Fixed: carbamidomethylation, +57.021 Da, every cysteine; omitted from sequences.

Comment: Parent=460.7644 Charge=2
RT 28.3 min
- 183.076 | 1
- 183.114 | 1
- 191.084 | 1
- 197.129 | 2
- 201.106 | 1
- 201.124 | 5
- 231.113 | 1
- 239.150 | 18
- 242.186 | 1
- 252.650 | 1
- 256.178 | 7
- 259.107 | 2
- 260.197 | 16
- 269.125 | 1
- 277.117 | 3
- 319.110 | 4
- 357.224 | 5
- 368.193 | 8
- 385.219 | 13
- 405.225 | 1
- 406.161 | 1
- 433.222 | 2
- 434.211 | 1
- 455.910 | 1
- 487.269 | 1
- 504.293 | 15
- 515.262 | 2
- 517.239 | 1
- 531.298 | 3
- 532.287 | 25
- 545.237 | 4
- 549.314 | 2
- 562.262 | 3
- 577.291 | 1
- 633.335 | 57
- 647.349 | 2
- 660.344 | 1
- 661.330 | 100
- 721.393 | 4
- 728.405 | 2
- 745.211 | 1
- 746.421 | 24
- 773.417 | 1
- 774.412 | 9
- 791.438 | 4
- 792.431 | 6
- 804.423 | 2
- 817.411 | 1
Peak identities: y2 at 260.197, b2 at 256.178, b3 at 385.219, b4 at 532.287, b5 at 661.330, b6 at 774.412, y2-H2O at 242.186, y6-NH3 at 804.423, b2-NH3 at 239.150, b3-NH3 at 368.193, b4-NH3 at 515.262, a3 at 357.224, a4 at 504.293, a5 at 633.335, a6 at 746.421, internal EF-H2O at 259.107, internal EF at 277.117, internal EFE at 406.161, internal REF at 433.222, internal REFE at 562.262
Putative peptide: VREFELK - fairly confident, 95%
Modified residues: none | Elemental formula: C42H69N11O12 | Monoisotopic mass: 919.5127 Da | Error: +1.7 ppm | Cleavages seen: 5 of 6 | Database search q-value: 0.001 | Species: Leishmania mexicana

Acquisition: The sample analysed here came from Leishmania mexicana MHOM/GT/2001/U1103. Sample details: strain: MHOM/GT/2001/U1103 Cas9 T7; material: flagellar skeletons (axonemes) of promastigotes; genotype: parental (Cas9 T7); extract: detergent- and salt-insoluble flagellar skeleton fraction. The digesting enzyme was trypsin. The instrument in this experiment was Q Exactive; ions were fragmented by HCD.